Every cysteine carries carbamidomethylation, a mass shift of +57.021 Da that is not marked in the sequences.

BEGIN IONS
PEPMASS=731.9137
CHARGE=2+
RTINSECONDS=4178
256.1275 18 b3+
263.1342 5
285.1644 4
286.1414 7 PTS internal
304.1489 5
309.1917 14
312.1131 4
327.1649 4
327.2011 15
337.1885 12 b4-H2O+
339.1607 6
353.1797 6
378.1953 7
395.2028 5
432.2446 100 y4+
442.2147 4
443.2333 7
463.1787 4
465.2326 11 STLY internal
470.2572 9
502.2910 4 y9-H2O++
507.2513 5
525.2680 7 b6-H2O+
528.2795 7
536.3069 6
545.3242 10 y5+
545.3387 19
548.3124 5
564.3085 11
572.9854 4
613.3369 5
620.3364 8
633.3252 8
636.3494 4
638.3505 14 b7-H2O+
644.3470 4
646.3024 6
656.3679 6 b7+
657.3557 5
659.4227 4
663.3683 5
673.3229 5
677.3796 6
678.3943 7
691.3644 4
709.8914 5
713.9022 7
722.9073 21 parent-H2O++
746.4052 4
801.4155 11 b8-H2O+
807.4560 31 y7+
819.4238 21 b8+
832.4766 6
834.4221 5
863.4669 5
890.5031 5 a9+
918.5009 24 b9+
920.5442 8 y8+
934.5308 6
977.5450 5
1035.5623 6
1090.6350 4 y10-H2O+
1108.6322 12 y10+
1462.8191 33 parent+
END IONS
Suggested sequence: PASVSTLYVIPTSK - very strong
Modifications: none
Theoretical neutral mass: 1461.8079 Da
Precursor mass error: +3.4 ppm
Bonds covered: 7 of 13
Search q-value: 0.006
Source protein: Staphylococcal nuclease domain-containing protein 1 (snd1, Q9Y7U7)
Protein positions: 68-81
Species: Schizosaccharomyces pombe

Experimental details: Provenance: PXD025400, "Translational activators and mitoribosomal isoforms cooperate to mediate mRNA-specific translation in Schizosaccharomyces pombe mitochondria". The material is from Schizosaccharomyces pombe 927. The sample: material: mitochondria; extract: anti-cMyc immunoprecipitate. Digestion: trypsin. The instrument used was timsTOF Pro.